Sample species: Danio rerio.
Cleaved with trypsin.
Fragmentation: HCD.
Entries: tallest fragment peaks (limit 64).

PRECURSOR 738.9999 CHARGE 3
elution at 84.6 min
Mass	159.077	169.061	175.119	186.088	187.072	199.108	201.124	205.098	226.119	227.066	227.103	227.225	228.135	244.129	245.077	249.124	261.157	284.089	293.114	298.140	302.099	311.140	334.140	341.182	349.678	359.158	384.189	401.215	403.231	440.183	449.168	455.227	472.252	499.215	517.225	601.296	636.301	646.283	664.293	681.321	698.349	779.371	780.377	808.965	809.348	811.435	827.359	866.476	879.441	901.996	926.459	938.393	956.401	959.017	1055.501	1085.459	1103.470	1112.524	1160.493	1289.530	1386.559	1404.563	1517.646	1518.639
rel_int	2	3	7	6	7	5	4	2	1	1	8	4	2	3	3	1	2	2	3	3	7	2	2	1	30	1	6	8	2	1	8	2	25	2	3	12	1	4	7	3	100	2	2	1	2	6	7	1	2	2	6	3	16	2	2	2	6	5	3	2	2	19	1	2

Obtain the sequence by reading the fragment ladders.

The 3+ precursor ion, m/z 738.9999, has neutral mass 2213.978 Da.

Reading from the C-terminal end, the y series starts at water plus a proton (19.018):
y1 175.119: +156.101 = R
y3 401.215: +226.096 = possibly E + P (order not shown)
y4 472.252: +71.037 = A
y5 601.296: +129.044 = E
y6 698.349: +97.053 = P
y7 811.435: +113.086 = L/I
y8 926.459: +115.024 = D
y9 1055.501: +129.042 = E
y10 1112.524: +57.023 = G
Step from the final y ion to the whole peptide (MH+): 1102.46 = a gap, left open

b series (read from the N-terminus; start 1.007, a proton):
b2 244.129: +243.122 = possibly D + K, or R + S (order not shown)
b3 359.158: +115.029 = D
b5 517.225: +158.067 = possibly A + S, or G + T (order not shown)
b6 664.293: +147.068 = F
b7 827.359: +163.066 = Y
b8 956.401: +129.042 = E
b9 1103.470: +147.069 = F
b10 1160.493: +57.023 = G
b11 1289.530: +129.037 = E
b12 1404.563: +115.033 = D
b13 1517.646: +113.083 = L/I

Combined: <gap 243.122>D<gap 158.067>FYEFGEDLPEA<gap 226.096>R. These steps give only the mass of each gap. L is written for L/I.

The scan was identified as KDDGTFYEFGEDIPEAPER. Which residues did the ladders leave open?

KD weighs 243.122, for the gap of 243.122.
GT weighs 158.069, for the gap of 158.067.
PE weighs 226.095, for the gap of 226.096.
Peptide mass: 2213.975 Da (calculated).

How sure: secure
Marked peaks:
  159.077 int. GT
  169.061 int. GE-H2O
  175.119 y1
  187.072 int. GE
  205.098 int. FG
  226.119 b2-H2O
  227.066 int. ED-H2O
  227.103 b2-NH3
  244.129 b2
  245.077 int. ED
  249.124 int. TF
  284.089 int. GED-H2O
  293.114 int. YE
  298.140 int. PEA
  302.099 int. GED
  311.140 int. FY
  334.140 int. EFG
  349.678 y6(2+)
  359.158 b3
  384.189 y3-NH3
  401.215 y3
  440.183 int. FYE
  449.168 int. FGED
  455.227 y4-NH3
  472.252 y4
  499.215 b5-H2O
  517.225 b5
  601.296 y5
  636.301 a6
  646.283 b6-H2O
  664.293 b6
  681.321 y6-NH3
  698.349 y6
  809.348 b7-H2O
  811.435 y7
  827.359 b7
  926.459 y8
  938.393 b8-H2O
  956.401 b8
  1055.501 y9
  1085.459 b9-H2O
  1103.470 b9
  1112.524 y10
  1160.493 b10
  1289.530 b11
  1386.559 b12-H2O
  1404.563 b12
  1517.646 b13
  1518.639 b13 13C